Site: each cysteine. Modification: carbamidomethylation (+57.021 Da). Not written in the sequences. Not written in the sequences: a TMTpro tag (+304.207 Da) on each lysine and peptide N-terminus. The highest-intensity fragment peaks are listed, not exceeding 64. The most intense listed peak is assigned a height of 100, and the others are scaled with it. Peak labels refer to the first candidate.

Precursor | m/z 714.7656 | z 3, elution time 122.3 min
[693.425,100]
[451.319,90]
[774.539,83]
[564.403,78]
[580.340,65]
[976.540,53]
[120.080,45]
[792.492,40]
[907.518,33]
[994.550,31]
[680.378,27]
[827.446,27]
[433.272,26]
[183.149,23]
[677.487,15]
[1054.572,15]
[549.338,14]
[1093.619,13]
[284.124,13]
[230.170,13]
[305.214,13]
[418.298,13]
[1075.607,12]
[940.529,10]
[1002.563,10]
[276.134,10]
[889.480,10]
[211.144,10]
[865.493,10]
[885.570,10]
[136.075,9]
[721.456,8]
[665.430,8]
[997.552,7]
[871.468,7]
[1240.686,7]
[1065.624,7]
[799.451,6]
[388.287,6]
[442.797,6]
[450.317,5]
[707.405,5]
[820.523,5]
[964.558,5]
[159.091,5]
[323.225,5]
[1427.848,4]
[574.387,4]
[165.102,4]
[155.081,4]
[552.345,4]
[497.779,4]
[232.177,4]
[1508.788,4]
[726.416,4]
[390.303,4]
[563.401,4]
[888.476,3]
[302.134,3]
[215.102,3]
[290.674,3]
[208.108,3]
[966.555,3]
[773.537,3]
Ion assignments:
mz,ion
451.319,y_1 +K
564.403,y_2 +L
677.487,y_3 +I
774.539,y_4 +P
433.272,b_1 +Q
580.340,b_2 +F
693.425,b_3 +L
792.492,b_4 +V
907.518,b_5 +D
994.550,b_6 +S
1093.619,b_7 +V
1240.686,b_8 +F
885.570,y_5-NH3
976.540,b_6-H2O
1075.607,b_7-H2O
552.345,a_2
665.430,a_3
966.555,a_6
1065.624,a_7
183.149,int. PI-CO
211.144,int. PI
215.102,int. VD
276.134,int. FQ
284.124,int. VDS-H2O
302.134,int. VDS
120.080,imm(F)
305.214,cleaved tag
Top candidate: QFLVDSVFQPILK
Estimated probability: 99%
Mods: only the fixed ones
Molecular formula: C90[13C]14H166N18[15N]4O25
Cleavages seen: 12 of 12
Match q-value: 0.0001
Species: Mus musculus
Observed mass: 2141.275 Da

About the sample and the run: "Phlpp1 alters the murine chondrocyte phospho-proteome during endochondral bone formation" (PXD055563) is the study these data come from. Species sampled: Mus musculus. The digest was prepared with trypsin. Measurements were performed with Orbitrap Fusion Lumos as the instrument.